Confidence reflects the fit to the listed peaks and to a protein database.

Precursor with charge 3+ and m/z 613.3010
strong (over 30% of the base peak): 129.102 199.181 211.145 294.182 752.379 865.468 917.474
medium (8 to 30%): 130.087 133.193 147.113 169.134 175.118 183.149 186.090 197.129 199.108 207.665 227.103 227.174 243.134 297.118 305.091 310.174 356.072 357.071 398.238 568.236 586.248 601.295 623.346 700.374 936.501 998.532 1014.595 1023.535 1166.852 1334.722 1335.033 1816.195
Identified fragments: 147.113 = y1 +K, 294.182 = y2 +F, 623.346 = y5 +ESL, 752.379 = y6 +E, 865.468 = y7 +L, 936.501 = y8 +A, 1023.535 = y9 +S, 186.090 = b2 +QG, 586.248 = b6, 129.102 = y1-H2O, 130.087 = y1-NH3, 568.236 = b6-H2O
Likeliest peptide: QGSSPEQTSALEESLFK
Confidence in the match: very high
Calculated monoisotopic mass: 1836.8741 Da | Mass error: +3.8 ppm | Intensity explained: 34% | Bonds covered: 9 of 16 | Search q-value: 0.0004 | Protein: GOLD domain-containing protein (SMACR_02646, A0A8S9A4K4) | Protein positions: 126-142 | Species: Sordaria macrospora | Neutral mass: 1836.881 Da | Stretches of unproven order: Q1-G2, S3-E6, Q7-T8, E13-L15

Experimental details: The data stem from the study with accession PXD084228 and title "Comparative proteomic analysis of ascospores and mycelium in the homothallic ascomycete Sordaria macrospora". Taxonomy: Sordaria macrospora. Conditions of this sample: genotype: wild type; medium: SWG medium. Digestion enzyme: trypsin. Mass spectrometer: Q Exactive HF. Fragmentation method: HCD.